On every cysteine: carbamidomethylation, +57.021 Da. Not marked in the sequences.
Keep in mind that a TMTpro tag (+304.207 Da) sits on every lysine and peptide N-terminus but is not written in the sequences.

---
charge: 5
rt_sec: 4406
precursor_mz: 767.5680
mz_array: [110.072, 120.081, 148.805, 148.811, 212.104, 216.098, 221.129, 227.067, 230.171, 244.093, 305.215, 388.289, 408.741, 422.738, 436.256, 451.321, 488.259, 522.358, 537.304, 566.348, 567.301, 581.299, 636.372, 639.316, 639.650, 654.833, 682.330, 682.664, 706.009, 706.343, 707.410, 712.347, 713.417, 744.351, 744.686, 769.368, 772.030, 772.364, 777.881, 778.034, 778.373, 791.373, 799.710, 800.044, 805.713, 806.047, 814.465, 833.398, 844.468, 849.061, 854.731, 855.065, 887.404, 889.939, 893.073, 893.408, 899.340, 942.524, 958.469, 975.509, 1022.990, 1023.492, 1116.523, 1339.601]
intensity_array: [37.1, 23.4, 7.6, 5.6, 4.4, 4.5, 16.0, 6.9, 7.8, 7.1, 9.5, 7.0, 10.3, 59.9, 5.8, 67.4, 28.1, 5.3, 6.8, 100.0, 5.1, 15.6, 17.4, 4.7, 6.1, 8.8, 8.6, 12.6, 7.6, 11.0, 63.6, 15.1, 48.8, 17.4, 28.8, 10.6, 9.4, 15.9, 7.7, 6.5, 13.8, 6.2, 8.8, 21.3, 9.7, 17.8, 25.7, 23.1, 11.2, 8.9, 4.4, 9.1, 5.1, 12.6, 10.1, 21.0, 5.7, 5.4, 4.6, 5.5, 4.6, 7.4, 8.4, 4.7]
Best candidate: MTVAHMWFDNQIHEADTTEDQSGATFDK, 0.99
Modified residues: only the fixed ones | Elemental formula: C154[13C]14H251N39[15N]4O55S2 | Theoretical neutral mass: 3832.7958 Da | Mass error: +2.0 ppm | Share of listed intensity explained: 79% | Cleavages seen: 24 of 27 | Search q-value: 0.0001 | Species: Mus musculus | Precursor neutral mass: 3832.804 Da
Peak labels: 451.32 y1, 566.35 y2, 713.42 y3, 814.47 y4, 942.52 y6, 436.26 b1, 537.30 b2, 636.37 b3, 707.41 b4, 844.47 b5, 422.74 b5++, 975.51 b6, 488.26 b6++, 581.30 b7++, 654.83 b8++, 712.35 b9++, 769.37 b10++, 833.40 b11++, 889.94 b12++, 958.47 b13++, 639.32 b13+++, 1022.99 b14++, 682.33 b14+++, 706.01 b15+++, 744.35 b16+++, 778.03 b17+++, 854.73 b19+++, 893.07 b20+++, 216.10 internal-QS, 244.09 internal-DQ, 110.07 Imm-H, 120.08 Imm-F, 305.22 intact tag, 639.65 b13+++ iso1, 682.66 b14+++ iso1, 706.34 b15+++ iso1, 744.69 b16+++ iso1, 778.37 b17+++ iso1, 855.07 b19+++ iso1, 893.41 b20+++ iso1, 1023.49 b14++ iso1

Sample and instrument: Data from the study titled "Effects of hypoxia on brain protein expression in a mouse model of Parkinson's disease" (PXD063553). The sample material stems from Mus musculus. Digestion enzyme: trypsin. Fragment ions were generated by HCD.